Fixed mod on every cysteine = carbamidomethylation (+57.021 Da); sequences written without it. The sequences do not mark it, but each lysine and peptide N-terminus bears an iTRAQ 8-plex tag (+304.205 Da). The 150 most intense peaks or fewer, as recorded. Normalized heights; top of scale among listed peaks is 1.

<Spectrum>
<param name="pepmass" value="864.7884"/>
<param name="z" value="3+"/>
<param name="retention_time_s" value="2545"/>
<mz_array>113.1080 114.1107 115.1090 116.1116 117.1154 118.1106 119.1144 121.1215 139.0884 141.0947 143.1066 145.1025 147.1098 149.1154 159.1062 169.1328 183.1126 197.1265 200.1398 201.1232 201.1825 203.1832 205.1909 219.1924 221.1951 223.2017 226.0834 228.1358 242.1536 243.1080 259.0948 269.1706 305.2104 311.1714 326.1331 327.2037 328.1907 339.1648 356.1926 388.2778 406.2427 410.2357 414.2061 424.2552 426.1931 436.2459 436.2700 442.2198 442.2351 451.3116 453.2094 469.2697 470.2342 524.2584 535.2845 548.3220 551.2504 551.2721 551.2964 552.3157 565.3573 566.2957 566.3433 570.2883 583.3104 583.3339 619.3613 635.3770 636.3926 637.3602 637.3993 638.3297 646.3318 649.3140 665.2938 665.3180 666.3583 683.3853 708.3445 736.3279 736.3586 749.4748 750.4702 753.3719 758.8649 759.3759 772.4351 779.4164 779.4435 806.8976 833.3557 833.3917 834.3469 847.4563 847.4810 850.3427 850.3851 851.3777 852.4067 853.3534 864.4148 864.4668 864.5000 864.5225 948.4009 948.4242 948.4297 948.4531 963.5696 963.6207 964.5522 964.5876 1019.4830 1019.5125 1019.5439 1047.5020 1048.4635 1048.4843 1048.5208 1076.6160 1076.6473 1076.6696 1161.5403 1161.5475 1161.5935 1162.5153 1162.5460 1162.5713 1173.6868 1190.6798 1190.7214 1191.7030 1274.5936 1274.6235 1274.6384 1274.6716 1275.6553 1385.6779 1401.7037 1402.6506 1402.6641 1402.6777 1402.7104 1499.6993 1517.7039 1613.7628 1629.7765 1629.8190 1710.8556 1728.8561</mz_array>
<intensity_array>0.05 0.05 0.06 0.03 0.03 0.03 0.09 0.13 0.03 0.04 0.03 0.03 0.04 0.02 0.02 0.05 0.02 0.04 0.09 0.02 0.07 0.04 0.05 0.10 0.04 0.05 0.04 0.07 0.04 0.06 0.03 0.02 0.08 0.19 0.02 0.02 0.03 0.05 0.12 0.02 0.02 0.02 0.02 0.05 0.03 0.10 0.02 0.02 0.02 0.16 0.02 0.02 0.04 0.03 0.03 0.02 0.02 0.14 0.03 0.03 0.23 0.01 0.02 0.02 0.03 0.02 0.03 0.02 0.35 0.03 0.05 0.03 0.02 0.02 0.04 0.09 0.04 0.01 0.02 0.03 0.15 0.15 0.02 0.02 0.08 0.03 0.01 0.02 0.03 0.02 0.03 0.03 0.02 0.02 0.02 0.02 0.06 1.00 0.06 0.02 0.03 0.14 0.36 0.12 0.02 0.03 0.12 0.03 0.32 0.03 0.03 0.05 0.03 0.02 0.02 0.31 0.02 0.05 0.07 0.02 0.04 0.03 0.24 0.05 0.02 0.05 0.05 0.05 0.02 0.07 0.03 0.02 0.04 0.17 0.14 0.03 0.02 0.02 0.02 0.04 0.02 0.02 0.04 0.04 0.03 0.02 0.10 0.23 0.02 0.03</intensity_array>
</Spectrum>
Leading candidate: MDNADPVNLQNLVDIANK [almost certain]
Mods: only the fixed ones | Molecular formula: C97[13C]14H186N30[15N]2O36S | Error: -15.6 ppm | Explained intensity: 56% | Bonds covered: 17 of 17 | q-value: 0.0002
Ion assignments: [(113.1080, "tag reporter"), (114.1107, "tag reporter"), (115.1090, "tag reporter"), (116.1116, "tag reporter"), (117.1154, "tag reporter"), (118.1106, "tag reporter"), (119.1144, "tag reporter"), (121.1215, "tag reporter"), (169.1328, "internal-PV-CO"), (197.1265, "internal-PV"), (243.1080, "internal-QN"), (305.2104, "cleaved tag"), (311.1714, "internal-PVN"), (356.1926, "internal-NLQ"), (424.2552, "internal-PVNL"), (426.1931, "internal-DPVN"), (436.2459, "b1"), (451.3116, "y1"), (470.2342, "internal-NLQN"), (548.3220, "y2-NH3"), (551.2721, "b2"), (565.3573, "y2"), (619.3613, "y3-NH3"), (636.3926, "y3"), (637.3993, "y3 M+1"), (665.3180, "b3"), (736.3586, "b4"), (749.4748, "y4"), (833.3917, "b5-H2O"), (834.3469, "b5-NH3"), (847.4810, "y5-NH3"), (851.3777, "b5"), (948.4297, "b6"), (963.5696, "y6"), (964.5522, "y15++"), (1019.5125, "a7"), (1047.5020, "b7"), (1076.6696, "y7"), (1161.5475, "b8"), (1162.5460, "b8 M+1"), (1173.6868, "y8-NH3"), (1190.7214, "y8"), (1274.6384, "b9"), (1385.6779, "b10-NH3"), (1402.7104, "b10"), (1499.6993, "b11-NH3"), (1629.8190, "b12"), (1710.8556, "b13-H2O"), (1728.8561, "b13")]

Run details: This sample is of Arachis hypogaea origin. The sample: run type: fraction series; material: shell; extract: high-pH reversed-phase peptide fraction; itraq channels: mixed treatment conditions. The protease here was trypsin. Run on TripleTOF 5600.